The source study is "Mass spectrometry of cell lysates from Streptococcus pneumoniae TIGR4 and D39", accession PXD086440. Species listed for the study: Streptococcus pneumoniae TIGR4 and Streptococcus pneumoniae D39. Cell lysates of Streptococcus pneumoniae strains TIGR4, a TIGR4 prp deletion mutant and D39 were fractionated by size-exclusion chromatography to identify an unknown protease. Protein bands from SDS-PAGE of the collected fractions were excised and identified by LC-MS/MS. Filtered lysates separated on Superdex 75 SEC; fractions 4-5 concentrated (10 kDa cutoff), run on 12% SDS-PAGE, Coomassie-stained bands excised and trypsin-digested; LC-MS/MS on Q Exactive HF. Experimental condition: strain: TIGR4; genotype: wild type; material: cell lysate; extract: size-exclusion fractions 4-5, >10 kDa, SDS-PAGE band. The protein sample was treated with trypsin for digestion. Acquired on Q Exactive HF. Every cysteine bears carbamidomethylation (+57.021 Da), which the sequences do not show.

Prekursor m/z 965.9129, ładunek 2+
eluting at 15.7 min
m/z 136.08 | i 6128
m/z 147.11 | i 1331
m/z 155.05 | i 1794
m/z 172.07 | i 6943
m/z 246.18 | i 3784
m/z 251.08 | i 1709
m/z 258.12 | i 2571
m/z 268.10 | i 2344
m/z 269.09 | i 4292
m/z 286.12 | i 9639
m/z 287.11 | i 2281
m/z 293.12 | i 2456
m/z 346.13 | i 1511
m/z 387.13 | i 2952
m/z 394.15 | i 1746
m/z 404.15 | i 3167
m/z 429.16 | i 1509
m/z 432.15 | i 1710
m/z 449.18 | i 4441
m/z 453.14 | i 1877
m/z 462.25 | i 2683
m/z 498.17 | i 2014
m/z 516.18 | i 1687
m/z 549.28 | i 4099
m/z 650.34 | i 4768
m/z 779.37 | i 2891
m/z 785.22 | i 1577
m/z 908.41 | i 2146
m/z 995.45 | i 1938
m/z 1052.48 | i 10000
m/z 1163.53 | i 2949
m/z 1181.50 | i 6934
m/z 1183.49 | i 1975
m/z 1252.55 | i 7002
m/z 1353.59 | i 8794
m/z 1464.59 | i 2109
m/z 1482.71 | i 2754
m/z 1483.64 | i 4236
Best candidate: NGNYETAEGSEETSSEVK (confident)
Modifications: none | Formula: C77H119N21O37 | Precursor mass error: +1.9 ppm | Backbone bonds with an ion: 15 of 17 | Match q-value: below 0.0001 | Protein: PTS system glucose-specific EIICBA component (exp5, P35595) | Species: Streptococcus pneumoniae | Order not fixed by the main ion series: N1-G2, S15-E16
Fragment annotation: 136.08 is imm. Y | 147.11 is y1+ | 155.05 is b2-NH3+ | 172.07 is b2+ | 246.18 is y2+ | 258.12 is a3+ | 268.10 is b3-H2O+ | 269.09 is b3-NH3+ | 286.12 is b3+ | 432.15 is b4-NH3+ | 449.18 is b4+ | 462.25 is y4+ | 549.28 is y5+ | 650.34 is y6+ | 779.37 is y7+ | 908.41 is y8+ | 995.45 is y9+ | 1052.48 is y10+ | 1163.53 is y11-H2O+ | 1181.50 is y11+ | 1252.55 is y12+ | 1353.59 is y13+